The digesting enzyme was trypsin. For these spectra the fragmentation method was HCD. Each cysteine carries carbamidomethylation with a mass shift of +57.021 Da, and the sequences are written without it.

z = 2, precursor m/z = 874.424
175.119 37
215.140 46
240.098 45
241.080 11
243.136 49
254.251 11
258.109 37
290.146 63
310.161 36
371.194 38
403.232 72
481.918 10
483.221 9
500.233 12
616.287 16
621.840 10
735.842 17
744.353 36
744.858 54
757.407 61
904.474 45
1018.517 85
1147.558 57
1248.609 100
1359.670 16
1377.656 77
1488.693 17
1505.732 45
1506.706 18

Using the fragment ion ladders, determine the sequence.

The precursor at m/z 874.424, charge 2+, has a neutral mass of 1746.833 Da.

y ladder from the C-terminus, baseline water + proton = 19.018:
y1 175.119: +156.101 = R
y2 290.146: +115.027 = D
y3 403.232: +113.086 = L/I
y4 757.407: +354.175 = K(+226.08)
y5 904.474: +147.067 = F
y6 1018.517: +114.043 = N
y7 1147.558: +129.041 = E
y8 1248.609: +101.051 = T
y9 1377.656: +129.047 = E
y10 1505.732: +128.076 = Q
The gap from the last y ion to the whole peptide (MH+) is 242.11, which corresponds to a mass that would fit E + L/I, or N + Q

b series (read from the N-terminus; start 1.007, a proton):
b2 243.136: +242.129 = a mass that would fit E + L/I, or K + N
b3 371.194: +128.058 = Q
b4 500.233: +129.039 = E

Reading, N- to C-terminus: (242.129 Da)QETENFK[+226.0776]LDR (unresolved stretches are given as masses). Leu and Ile weigh the same, so both are written L.

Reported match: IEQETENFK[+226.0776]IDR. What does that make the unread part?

IE accounts for the 242.129 gap (calc. 242.127).
Calculated mass 1746.825 Da; observed 1746.833 Da.

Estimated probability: 90%
Annotation: 175.119 = y1+, 215.140 = a2+, 240.098 = int EQ-H2O, 243.136 = b2+, 258.109 = int EQ, 290.146 = y2+, 371.194 = b3+, 403.232 = y3+, 500.233 = b4+, 616.287 = y8-NH3++, 744.353 = y10-H2O++, 744.858 = y10-H2O++ isotope, 757.407 = y4+, 904.474 = y5+, 1018.517 = y6+, 1147.558 = y7+, 1248.609 = y8+, 1377.656 = y9+, 1488.693 = y10-NH3+, 1505.732 = y10+